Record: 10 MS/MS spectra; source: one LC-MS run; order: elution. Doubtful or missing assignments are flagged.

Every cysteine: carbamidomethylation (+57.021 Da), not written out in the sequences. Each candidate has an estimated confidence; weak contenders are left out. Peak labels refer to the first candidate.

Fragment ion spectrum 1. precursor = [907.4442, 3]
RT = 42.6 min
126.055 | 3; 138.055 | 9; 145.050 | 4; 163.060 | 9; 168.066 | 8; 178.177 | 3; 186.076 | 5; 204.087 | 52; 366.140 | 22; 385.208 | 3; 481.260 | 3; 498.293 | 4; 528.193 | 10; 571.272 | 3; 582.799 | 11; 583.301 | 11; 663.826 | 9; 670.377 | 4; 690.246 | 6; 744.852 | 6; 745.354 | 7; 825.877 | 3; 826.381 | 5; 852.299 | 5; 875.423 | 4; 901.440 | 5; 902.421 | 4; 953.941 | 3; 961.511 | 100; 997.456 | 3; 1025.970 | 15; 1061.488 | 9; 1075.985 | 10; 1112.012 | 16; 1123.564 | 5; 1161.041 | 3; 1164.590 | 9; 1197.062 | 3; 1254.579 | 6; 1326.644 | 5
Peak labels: y17++ = 953.941, y18++ +S = 997.456, y19++ +G = 1025.970, y20++ +A = 1061.488, y21++ +T = 1112.012, y23++ +GL = 1197.062, y24++ +D = 1254.579, b4 = 385.208, b5 +L = 498.293, b7 +TA = 670.377, precursor-H2O+++ = 901.440
Peptide candidates:
#1 VLDGLTAGSSSASQQQQQQQHPPGN[Deamidated]R, 0.15
#2 VLDGLTAGSSSASQQQQQQ[Deamidated]QHPPGNR, 0.10
#3 VLDGLTAGSSSASQQQQQQQ[Deamidated]HPPGNR, 0.10
#4 VLDGLTAGSSSASQ[Deamidated]QQQQQQHPPGNR, 0.10
Measured neutral mass: 2719.311 Da

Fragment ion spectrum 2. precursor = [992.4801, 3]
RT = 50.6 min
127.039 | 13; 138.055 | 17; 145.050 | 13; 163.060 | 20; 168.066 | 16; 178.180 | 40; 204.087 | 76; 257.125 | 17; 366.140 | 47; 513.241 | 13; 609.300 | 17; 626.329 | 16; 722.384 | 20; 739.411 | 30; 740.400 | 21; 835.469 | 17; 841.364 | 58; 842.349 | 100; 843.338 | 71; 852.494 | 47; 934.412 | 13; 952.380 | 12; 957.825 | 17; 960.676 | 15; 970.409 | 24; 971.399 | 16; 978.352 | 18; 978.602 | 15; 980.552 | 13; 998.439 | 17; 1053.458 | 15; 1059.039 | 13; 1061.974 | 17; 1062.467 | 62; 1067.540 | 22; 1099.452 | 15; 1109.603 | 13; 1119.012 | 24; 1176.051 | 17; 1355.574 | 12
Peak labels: y7 = 842.349, y8 +Q = 970.409, y9 +Q[Deamidated] = 1099.452, y11 +QQ = 1355.574, y15++ = 934.412, y16++ +Q = 998.439, y17++ +Q = 1062.467, y18++ +I = 1119.012, b2 +QQ = 257.125, b4 +QQ = 513.241, b5 +L = 626.329, b6 +L = 739.411, b7 +I = 852.494, b8 +Q = 980.552, y17-H2O++ = 1053.458, b5-NH3 = 609.300, b6-NH3 = 722.384, b7-NH3 = 835.469
Peptide candidates:
#1 QQQQLLIQQQQQQQQQ[Deamidated]QPQQN[Deamidated]HMS, 0.45
#2 QQQQLLIQQQQQQQQQQ[Deamidated]PQQN[Deamidated]HMS, 0.25
#3 QQQQLLIQQQQQQQQQQPQQ[Deamidated]N[Deamidated]HMS, 0.05
Measured neutral mass: 2974.418 Da

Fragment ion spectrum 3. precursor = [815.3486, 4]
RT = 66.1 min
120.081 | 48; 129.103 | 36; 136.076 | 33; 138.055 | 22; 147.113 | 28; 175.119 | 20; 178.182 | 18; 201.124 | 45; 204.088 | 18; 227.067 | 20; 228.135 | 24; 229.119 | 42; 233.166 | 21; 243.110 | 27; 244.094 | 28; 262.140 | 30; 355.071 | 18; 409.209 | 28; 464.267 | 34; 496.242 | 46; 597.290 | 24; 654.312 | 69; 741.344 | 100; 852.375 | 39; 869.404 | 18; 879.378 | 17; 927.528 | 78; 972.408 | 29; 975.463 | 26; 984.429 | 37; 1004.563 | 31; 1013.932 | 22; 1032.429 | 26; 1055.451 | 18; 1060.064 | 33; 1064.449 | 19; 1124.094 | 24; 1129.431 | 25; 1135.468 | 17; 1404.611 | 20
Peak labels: y1 +K = 147.113, y2 +D = 262.140, y3 +F = 409.209, y4 +S = 496.242, y5 +T = 597.290, y6 +G = 654.312, y7 +S = 741.344, y8 +Q = 869.404, y9 +D = 984.429, b9 = 1135.468, b14++ = 879.378, b16++ +AD = 972.408, y1-H2O = 129.103, y8-NH3 = 852.375, b17-H2O++ = 1013.932, b18-H2O++ = 1064.449, internal TV = 201.124, internal N[Deamidated]Q = 244.094, imm. F = 120.081
Peptide candidates:
#1 MTVAHM[Oxidation]WFDN[Deamidated]QIHEADTTEDQSGTSFDK, 0.40
#2 M[Oxidation]TVAHMWFDN[Deamidated]QIHEADTTEDQSGTSFDK, 0.20
#3 M[Oxidation]TVAHMWFDNQ[Deamidated]IHEADTTEDQSGTSFDK, 0.15
#4 MTVAHMW[Oxidation]FDN[Deamidated]QIHEADTTEDQSGTSFDK, 0.10
Measured neutral mass: 3257.365 Da

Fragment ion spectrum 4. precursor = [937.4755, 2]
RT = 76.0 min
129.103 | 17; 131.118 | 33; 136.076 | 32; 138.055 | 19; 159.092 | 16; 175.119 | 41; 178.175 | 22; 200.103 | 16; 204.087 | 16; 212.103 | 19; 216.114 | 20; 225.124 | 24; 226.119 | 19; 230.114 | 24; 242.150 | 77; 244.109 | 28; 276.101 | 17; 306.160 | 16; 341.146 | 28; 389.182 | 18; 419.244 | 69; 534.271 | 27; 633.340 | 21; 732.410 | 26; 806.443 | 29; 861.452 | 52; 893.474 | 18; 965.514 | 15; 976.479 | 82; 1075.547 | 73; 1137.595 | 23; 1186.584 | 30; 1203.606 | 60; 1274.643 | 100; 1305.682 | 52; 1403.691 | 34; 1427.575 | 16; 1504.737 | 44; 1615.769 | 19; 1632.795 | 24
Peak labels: y1 +R = 175.119, y2 +M = 306.160, y3 +I = 419.244, y4 +D = 534.271, y5 +V = 633.340, y6 +V = 732.410, y7 +E = 861.452, y8 +D = 976.479, y9 +V = 1075.547, y10 +Q = 1203.606, y11 +A = 1274.643, y12 +Q[Deamidated] = 1403.691, y13 +T = 1504.737, y14 +Q = 1632.795, b2 +LQ = 242.150, y10-NH3 = 1186.584, y14-NH3 = 1615.769, b2-NH3 = 225.124, internal AQ = 200.103, internal QT-H2O = 212.103, internal QT = 230.114
Peptide candidates:
#1 LQQTQ[Deamidated]AQVDEVVDIMR, 0.99
PTMs: deamidation on Q5 | Precursor error: +6.0 ppm | Measured neutral mass: 1872.936 Da

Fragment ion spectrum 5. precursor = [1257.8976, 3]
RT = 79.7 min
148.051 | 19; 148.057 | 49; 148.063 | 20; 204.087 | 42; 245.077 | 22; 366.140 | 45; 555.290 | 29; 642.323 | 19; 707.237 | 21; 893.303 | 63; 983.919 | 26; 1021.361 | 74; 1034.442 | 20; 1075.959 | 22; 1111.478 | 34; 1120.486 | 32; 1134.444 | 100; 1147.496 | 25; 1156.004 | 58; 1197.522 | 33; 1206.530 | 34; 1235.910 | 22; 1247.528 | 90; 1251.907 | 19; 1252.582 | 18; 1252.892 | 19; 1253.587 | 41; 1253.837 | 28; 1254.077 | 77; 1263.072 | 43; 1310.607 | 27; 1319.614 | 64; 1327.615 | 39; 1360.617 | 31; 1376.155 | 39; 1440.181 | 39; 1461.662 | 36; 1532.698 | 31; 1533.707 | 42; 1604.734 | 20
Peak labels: no assignments
Peptide candidates: no peptide assigned
Measured neutral mass: 3770.671 Da

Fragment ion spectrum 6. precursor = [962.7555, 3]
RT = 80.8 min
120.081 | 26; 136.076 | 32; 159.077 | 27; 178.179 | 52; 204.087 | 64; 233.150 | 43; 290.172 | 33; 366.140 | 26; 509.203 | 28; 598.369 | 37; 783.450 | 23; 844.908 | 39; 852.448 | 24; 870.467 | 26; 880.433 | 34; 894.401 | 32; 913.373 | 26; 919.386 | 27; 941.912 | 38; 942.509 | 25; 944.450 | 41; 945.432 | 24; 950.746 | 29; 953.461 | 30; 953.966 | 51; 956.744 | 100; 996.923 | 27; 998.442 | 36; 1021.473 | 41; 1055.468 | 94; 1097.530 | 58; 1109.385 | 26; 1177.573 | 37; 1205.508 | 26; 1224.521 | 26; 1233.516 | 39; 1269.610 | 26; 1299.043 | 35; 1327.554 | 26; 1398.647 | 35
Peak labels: y2 +TL = 233.150, y3 +G = 290.172, y11 = 894.401, y20++ = 953.461, b9 = 1109.385, b17++ = 996.923, b24++ = 1233.516, b25++ +M = 1299.043, b26++ +G = 1327.554, y19-H2O++ = 880.433, y20-H2O++ = 944.450, b24-H2O++ = 1224.521, precursor-H2O+++ = 956.744, imm. F = 120.081, y20++ iso1 = 953.966
Peptide candidates:
#1 ESESCDCLQGFQLTHSLGGGTGSGMGTL, 0.60
Measured neutral mass: 2885.245 Da

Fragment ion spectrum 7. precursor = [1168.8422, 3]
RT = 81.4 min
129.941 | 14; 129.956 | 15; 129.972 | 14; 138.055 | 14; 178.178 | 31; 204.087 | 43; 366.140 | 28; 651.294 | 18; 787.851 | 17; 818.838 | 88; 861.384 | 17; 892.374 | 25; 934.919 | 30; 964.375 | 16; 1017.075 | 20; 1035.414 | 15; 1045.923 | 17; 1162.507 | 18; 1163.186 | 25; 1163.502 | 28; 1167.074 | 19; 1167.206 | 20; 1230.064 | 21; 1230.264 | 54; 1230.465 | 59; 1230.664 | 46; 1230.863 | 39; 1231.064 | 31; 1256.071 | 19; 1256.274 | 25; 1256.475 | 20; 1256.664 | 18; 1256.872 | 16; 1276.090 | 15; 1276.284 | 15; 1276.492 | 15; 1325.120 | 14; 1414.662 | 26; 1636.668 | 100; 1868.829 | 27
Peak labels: y16 = 1636.668, y16++ = 818.838, y17++ +F = 892.374, y19++ +CF = 1045.923, b12++ = 651.294, b13 +I = 1414.662, b14++ +C = 787.851, b15++ +F = 861.384, b16 +F = 1868.829, b16++ = 934.919, y9-H2O = 964.375, y10-H2O = 1035.414, internal PN[Ammonia-loss]GN = 366.140
Peptide candidates:
#1 QTFTGHESDINAICFFPN[Ammonia-loss]GNAFATGSDDATCR, 0.20
#2 QTFTGHESDINAICFFPNGN[Ammonia-loss]AFATGSDDATCR, 0.20
Measured neutral mass: 3503.505 Da

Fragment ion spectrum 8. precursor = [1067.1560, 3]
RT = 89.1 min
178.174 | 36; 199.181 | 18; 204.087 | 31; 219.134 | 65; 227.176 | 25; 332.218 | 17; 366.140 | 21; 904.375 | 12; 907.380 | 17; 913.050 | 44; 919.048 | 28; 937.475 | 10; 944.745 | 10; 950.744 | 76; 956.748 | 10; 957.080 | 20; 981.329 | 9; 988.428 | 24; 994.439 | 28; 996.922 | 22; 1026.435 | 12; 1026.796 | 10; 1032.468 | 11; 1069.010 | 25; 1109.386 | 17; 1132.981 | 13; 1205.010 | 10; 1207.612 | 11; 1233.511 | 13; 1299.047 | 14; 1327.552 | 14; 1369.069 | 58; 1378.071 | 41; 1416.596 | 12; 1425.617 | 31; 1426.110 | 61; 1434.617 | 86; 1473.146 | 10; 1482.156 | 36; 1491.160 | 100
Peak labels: y2 +IS = 219.134, y3 +L = 332.218, b8 = 981.329, b9 +Q = 1109.386, b17++ = 996.922, b21++ = 1132.981, b23++ +GS = 1205.010, b24++ +G = 1233.511, b25++ +M = 1299.047, b26++ +G = 1327.552, b27++ +T = 1378.071, b28++ +L = 1434.617, b29++ +L = 1491.160, b27-H2O++ = 1369.069, b28-H2O++ = 1425.617, b28-NH3++ = 1426.110, b29-H2O++ = 1482.156, internal LL-CO = 199.181, internal LL = 227.176
Peptide candidates:
#1 ESESCDCLQGFQLTHSLGGGTGSGMGTLLIS, 0.90
PTMs: only the fixed ones | Precursor error: +6.1 ppm | Measured neutral mass: 3198.446 Da

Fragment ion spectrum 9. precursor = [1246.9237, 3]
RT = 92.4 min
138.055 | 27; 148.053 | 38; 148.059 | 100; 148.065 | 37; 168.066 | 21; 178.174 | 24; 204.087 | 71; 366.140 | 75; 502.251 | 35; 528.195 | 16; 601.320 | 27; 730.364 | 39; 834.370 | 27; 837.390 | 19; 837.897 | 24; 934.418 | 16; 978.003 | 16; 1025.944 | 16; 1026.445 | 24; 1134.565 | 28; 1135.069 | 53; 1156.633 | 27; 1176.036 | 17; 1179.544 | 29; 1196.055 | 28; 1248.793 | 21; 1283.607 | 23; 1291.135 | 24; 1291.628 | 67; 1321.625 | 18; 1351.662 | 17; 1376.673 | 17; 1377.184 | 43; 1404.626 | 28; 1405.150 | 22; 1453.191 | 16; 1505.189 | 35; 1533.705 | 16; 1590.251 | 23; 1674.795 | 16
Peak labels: y7 = 834.370, y26++ = 1505.189, b5 = 502.251, b6 +V = 601.320, b7 +E = 730.364, b26++ = 1453.191
Peptide candidates:
#1 VSDTVVEPYNATLSVHQLVENTDETYCIDNEAL, 0.60
Measured neutral mass: 3737.749 Da

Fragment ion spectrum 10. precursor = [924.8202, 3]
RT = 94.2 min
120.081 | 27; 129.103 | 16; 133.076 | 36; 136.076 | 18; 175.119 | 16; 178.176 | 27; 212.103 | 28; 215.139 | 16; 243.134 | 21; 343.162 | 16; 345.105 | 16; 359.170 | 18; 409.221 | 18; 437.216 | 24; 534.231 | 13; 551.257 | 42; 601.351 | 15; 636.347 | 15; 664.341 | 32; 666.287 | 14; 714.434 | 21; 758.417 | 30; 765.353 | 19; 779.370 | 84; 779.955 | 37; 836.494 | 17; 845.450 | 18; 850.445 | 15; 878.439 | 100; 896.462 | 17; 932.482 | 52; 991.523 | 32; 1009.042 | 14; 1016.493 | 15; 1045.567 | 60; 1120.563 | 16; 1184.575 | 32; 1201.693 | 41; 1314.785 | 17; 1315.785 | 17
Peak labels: b4 = 437.216, b5 +N = 551.257, b6 +I = 664.341, b7 +D = 779.370, b8 +V = 878.439, b9 +L = 991.523, b10 +E = 1120.563, b5-NH3 = 534.231, a4 = 409.221, a6 = 636.347, a8 = 850.445, internal NID = 343.162, imm. F = 120.081
Peptide candidates:
#1 LGEHNIDVLEGNEQFINAAKIITHP, 0.90
PTMs: none | Precursor error: +5.2 ppm | Protein match: Trypsin (P00761) | Measured neutral mass: 2771.439 Da

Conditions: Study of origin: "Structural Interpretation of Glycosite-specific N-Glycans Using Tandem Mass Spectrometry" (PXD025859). Proteins reduced (DTT), alkylated (iodoacetamide), trypsin digested twice, desalted on C18/HLB; intact glycopeptides enriched by Oasis MAX and/or ZIC-HILIC in different orders; some treated with exoglycosidases; LC-MS/MS on Orbitrap Fusion Lumos with stepped collision energy. The protein sample was treated with trypsin for digestion. Spectra from Orbitrap Fusion Lumos, fragmentation method HCD.